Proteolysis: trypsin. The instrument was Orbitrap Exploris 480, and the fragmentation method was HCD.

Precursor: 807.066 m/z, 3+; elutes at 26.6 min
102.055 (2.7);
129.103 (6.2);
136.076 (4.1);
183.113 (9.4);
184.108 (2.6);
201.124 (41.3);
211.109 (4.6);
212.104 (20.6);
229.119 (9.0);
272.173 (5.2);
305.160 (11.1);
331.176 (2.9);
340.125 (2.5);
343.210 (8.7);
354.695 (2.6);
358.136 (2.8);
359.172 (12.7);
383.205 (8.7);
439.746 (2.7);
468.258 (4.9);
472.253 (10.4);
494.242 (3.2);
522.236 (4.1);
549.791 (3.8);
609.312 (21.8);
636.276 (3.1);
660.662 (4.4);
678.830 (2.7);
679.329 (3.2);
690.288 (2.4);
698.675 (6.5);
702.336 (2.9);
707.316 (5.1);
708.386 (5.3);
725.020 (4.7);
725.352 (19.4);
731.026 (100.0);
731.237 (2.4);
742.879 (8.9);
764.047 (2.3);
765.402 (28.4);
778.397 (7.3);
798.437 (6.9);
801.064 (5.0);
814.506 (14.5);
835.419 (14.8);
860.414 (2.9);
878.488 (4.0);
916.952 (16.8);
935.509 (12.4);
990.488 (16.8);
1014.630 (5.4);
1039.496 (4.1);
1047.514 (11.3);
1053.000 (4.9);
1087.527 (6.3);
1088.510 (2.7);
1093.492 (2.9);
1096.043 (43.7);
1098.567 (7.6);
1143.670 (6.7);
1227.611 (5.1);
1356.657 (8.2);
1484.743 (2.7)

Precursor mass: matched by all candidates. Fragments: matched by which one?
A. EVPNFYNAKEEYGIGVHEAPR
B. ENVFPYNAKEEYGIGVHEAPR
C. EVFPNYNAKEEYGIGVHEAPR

Answer: A

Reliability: 99%
Peaks accounted for: 102.055 -> a1; 136.076 -> Imm-Y; 184.108 -> internal-PN-CO; 201.124 -> a2; 211.109 -> b2-H2O; 212.104 -> internal-PN; 229.119 -> b2; 272.173 -> y2; 305.160 -> y5^2+; 343.210 -> y3; 354.695 -> y6^2+; 359.172 -> internal-PNF; 383.205 -> y7^2+; 439.746 -> y8^2+; 468.258 -> y9^2+; 472.253 -> y4; 522.236 -> internal-PNFY; 549.791 -> y10^2+; 609.312 -> y5; 636.276 -> internal-PNFYN; 678.830 -> y12^2+; 679.329 -> y12^2+ iso1; 698.675 -> y18^3+; 707.316 -> internal-PNFYNA; 708.386 -> y6; 731.026 -> y19^3+; 742.879 -> y13^2+; 764.047 -> y20^3+; 765.402 -> y7; 778.397 -> y14^2+; 801.064 -> precursor-H2O^3+; 835.419 -> y15^2+; 878.488 -> y8; 916.952 -> y16^2+; 935.509 -> y9; 990.488 -> y17^2+; 1047.514 -> y18^2+; 1087.527 -> y19-NH3^2+; 1096.043 -> y19^2+; 1098.567 -> y10; 1227.611 -> y11; 1356.657 -> y12; 1484.743 -> y13